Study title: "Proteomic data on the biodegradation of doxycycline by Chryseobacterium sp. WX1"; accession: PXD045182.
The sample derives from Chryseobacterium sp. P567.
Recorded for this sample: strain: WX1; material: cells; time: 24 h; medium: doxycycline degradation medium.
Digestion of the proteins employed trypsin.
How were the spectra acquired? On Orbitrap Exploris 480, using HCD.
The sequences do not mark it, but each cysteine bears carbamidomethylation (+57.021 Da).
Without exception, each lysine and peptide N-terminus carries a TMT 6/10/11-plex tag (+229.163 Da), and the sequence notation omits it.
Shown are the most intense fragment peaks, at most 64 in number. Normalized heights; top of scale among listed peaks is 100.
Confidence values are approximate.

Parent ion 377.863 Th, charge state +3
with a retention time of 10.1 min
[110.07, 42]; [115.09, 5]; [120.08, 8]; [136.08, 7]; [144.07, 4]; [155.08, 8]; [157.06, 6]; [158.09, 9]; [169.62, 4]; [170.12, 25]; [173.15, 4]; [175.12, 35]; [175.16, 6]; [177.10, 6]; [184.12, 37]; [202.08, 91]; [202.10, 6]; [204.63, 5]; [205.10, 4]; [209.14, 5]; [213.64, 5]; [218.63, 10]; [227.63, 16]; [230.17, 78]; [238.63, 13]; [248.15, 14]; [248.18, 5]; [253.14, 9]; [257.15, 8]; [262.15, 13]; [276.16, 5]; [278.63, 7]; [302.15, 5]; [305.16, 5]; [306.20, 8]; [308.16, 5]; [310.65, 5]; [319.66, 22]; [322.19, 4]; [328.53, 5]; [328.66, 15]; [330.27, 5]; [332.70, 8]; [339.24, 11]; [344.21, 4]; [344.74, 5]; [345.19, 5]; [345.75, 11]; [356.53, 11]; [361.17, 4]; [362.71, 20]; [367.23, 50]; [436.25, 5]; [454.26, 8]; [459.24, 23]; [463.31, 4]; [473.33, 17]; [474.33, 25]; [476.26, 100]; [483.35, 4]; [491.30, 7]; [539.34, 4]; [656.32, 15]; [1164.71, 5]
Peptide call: HSSDPGFR
Match confidence: 0.95
Mods: only the fixed ones; Molecular formula: C46[13C]4H75N14[15N]O15; Intensity explained: 59%; Termini: one end was not made by the enzyme; Order taken from the database: S3-D4, P5-G6
Peak identities: 175.12 (y1) | 322.19 (y2) | 476.26 (y4) | 238.63 (y4 2+) | 367.23 (b1) | 184.12 (b1 2+) | 454.26 (b2) | 227.63 (b2 2+) | 656.32 (b4) | 328.66 (b4 2+) | 158.09 (y1-NH3) | 305.16 (y2-NH3) | 459.24 (y4-NH3) | 436.25 (b2-H2O) | 218.63 (b2-H2O 2+) | 262.15 (b3-H2O 2+) | 319.66 (b4-H2O 2+) | 339.24 (a1) | 155.08 (int. PG) | 177.10 (int. GF-CO) | 205.10 (int. GF) | 302.15 (int. PGF) | 110.07 (imm(H)) | 120.08 (imm(F)) | 230.17 (tag ion)